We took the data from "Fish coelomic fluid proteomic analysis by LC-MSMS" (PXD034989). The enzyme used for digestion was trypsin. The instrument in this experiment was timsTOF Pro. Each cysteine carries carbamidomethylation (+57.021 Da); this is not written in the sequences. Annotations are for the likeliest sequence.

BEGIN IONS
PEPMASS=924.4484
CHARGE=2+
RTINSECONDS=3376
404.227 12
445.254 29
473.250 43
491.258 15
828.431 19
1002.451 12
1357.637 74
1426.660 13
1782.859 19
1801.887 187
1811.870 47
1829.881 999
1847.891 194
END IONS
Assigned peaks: [(404.227, "y3 +WAK"), (828.431, "y8"), (1002.451, "b9-H2O"), (1426.660, "b14-H2O")]
Suggested sequence: HTIVHESTDGNGPVWAK [0.60]; something unlisted [0.40]
Neutral mass: 1846.882 Da